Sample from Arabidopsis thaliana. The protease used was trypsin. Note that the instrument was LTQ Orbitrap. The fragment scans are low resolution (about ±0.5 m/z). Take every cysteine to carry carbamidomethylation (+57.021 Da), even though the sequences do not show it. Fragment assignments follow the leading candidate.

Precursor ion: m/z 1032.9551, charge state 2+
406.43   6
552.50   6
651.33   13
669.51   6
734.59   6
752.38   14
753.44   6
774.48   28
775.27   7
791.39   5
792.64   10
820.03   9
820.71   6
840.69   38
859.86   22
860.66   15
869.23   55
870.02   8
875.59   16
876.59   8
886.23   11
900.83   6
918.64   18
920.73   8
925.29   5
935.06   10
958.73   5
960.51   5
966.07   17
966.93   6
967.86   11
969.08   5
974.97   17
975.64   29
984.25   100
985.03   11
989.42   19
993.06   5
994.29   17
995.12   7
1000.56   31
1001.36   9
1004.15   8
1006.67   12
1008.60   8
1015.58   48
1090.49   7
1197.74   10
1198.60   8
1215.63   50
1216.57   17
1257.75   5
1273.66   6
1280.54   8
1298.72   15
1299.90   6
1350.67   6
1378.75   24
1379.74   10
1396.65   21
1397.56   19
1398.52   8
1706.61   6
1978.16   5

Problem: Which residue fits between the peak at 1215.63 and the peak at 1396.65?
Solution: Taking the difference yields 181.02, in agreement with threonine (T) with phosphorylation, residue mass 181.01.

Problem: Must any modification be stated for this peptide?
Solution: Yes; phosphorylation on T8.

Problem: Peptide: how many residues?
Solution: Length: 20 residues.

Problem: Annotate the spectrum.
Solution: {"774.48": "y(8)+", "875.59": "y(9)+ +T", "989.42": "y(10)+ +N", "1215.63": "y(12)+ +PE", "1396.65": "y(13)+ +T(+79.97)", "840.69": "y(16)++ +PSV", "869.23": "y(17)++ +G", "918.64": "y(18)++ +V", "669.51": "b(7)+", "1706.61": "b(17)+", "1298.72": "y(13)-H3PO4+", "791.39": "y(16)-H3PO4++", "820.03": "y(17)-H3PO4++", "651.33": "b(7)-H2O+", "752.38": "b(8)-H3PO4+", "1273.66": "b(12)-H2O+", "984.25": "precursor-H3PO4++", "753.44": "b(8)-H3PO4+ M+1", "876.59": "y(9)+ M+1", "1216.57": "y(12)+ M+1", "1299.90": "y(13)-H3PO4+ M+1", "1397.56": "y(13)+ M+1"}

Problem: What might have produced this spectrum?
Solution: NDVGPSVT(+79.97)PENTPFGGGSPR
Confidence: very high, 98%
Next best: none in contention

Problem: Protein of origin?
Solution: DUF3741 domain-containing protein (At4g26415, A0A1P8B4J0), residues 46 to 65 (not unique: other genes encoding it, 1).

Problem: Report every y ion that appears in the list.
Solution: y8, y9, y10, y12, y13, y16, y17 and y18.

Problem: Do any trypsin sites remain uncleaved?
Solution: No missed sites.